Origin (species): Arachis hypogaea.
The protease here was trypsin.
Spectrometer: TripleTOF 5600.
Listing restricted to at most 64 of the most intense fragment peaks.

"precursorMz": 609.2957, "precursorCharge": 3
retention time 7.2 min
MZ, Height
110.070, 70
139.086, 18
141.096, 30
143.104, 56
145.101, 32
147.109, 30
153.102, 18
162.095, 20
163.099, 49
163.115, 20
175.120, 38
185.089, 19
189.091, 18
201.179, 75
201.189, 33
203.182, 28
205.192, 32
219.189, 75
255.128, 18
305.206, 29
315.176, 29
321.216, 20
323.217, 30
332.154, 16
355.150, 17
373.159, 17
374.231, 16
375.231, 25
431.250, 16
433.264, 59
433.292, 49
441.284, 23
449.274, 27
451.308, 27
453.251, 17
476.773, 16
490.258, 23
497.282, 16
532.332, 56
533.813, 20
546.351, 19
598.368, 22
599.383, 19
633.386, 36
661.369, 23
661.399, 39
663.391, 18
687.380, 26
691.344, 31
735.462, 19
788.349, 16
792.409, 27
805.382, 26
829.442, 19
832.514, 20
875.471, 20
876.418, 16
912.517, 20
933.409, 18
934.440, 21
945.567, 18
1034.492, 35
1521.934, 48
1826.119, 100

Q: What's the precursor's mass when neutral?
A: 1824.865 Da, the result of (m/z minus 1.00728) times 3.

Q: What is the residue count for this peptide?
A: 14 residues in total.

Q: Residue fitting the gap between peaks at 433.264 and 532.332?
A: A difference of 99.068 is observed; it matches valine (V), residue mass 99.068.

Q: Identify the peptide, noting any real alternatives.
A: [+304.2054]-QVEMTGANSNDVTR (near certain)

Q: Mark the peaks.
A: {"y1 +R": 175.120, "y3 +VT": 375.231, "y4 +D": 490.258, "y6 +SN": 691.344, "y7 +N": 805.382, "y8 +A": 876.418, "y10 +TG": 1034.492, "b1 +[+304.2054]-Q": 433.264, "b2 +V": 532.332, "b4 +EM": 792.409, "y7-NH3": 788.349, "b5-H2O": 875.471, "a3": 633.386}

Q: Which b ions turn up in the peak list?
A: b1, b2 and b4.